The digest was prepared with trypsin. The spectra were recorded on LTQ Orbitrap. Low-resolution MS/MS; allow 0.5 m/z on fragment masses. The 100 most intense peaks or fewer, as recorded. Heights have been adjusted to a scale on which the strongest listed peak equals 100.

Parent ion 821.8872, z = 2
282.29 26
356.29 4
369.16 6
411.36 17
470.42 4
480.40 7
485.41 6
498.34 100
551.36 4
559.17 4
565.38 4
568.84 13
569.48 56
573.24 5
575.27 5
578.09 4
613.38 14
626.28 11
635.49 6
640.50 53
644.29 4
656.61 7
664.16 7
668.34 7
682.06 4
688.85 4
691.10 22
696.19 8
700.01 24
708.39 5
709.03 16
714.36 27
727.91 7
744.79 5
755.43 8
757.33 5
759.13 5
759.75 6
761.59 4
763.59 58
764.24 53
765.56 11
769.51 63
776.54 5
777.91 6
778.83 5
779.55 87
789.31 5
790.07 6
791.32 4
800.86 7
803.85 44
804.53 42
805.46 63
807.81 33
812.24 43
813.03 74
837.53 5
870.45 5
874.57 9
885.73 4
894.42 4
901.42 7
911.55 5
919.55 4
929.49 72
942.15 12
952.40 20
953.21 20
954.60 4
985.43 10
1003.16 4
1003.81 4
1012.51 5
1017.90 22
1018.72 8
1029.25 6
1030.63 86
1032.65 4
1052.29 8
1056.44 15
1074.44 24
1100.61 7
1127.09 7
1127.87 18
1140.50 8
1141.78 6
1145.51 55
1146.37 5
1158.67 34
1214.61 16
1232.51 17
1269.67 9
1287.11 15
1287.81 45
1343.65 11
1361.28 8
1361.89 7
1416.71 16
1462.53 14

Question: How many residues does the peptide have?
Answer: The peptide has 14 residues.

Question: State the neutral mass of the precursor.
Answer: The value is 1641.760 Da, the product of (m/z − 1.00728) and 2.

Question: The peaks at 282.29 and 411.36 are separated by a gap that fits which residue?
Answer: The difference is 129.07, which corresponds to glutamate (E), residue mass 129.04.

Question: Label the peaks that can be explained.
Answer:
y2 282.29
b3 356.29
y3 411.36
y4-H2O 480.40
b4 485.41
y4 498.34
y5-H2O 551.36
y5 569.48
b5 613.38
y6 640.50
y12-H2O 2+ 700.01
y12 2+ 709.03
b6 714.36
y13 2+ 765.56
y7 769.51
prec-H2O 2+ 813.03
b7 874.57
y8-H2O 911.55
y8 929.49
b8-H2O 985.43
y9-H2O 1012.51
y9 1030.63
b9-H2O 1056.44
b9 1074.44
b10 1145.51
b10 iso1 1146.37
y10 1158.67
b11-H2O 1214.61
b11 1232.51
y11-H2O 1269.67
y11 1287.81
b12-H2O 1343.65
b12 1361.89
y12 1416.71
b13 1462.53

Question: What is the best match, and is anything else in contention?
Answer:
* LLEEQTC(cam)EAASETR(+6), 99%

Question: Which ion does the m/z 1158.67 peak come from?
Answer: The peak at m/z 1158.67 is assigned to y10, which represents the last 10 residues (QTCEAASETR), charge 1+.

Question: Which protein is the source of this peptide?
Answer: A-kinase anchor protein 8 (Akap8, Q9DBR0), residues 620 to 633.

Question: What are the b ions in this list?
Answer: b3, b4, b5, b6, b7, b9, b10, b11, b12 and b13.